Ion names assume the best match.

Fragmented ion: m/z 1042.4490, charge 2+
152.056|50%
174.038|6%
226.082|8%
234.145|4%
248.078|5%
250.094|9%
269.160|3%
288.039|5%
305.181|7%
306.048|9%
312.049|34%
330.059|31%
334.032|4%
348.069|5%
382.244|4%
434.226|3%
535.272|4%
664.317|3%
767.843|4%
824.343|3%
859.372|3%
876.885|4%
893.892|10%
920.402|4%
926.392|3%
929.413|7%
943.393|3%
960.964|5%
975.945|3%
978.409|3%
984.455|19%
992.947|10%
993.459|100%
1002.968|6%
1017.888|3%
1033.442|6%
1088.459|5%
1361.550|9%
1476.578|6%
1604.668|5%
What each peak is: y2 234.15; y3 305.18; y4 434.23; y5 535.27; y6 664.32; y7 824.34; y9 1088.46; y12 1361.55; y13 1476.58; y14 1604.67; y15^2 859.37; y17^2 978.41; y16-98^2 893.89; y17-98^2 929.41; b3-98 269.16; b4-98 382.24; b16-98^2 876.89; b17-98^2 920.40; precursor-98^2 993.46; precursor-18^2 1033.44
Proposed peptide: KAS[Phospho]LKDSGEYTC[Carbamidomethyl]ETEASK
Assignment confidence: firm
Mods: phosphorylation on S3 and carbamidomethylation on C12; Calculated monoisotopic mass: 2082.8817 Da; Precursor mass error: +0.8 ppm; Share of listed intensity explained: 46%; Cleavages seen: 12 of 17; Species: Mus musculus

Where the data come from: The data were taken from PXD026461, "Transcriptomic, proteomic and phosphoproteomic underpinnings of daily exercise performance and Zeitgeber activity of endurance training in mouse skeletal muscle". Sampled organism(s): Mus musculus. The study asks how exercise at different times of day affects endurance capacity and signaling in mouse skeletal muscle, and whether timed voluntary wheel running resets the circadian clock. Muscle from mice exercised at different daytimes was profiled by transcriptomics, TMT proteomics and phosphoproteomics.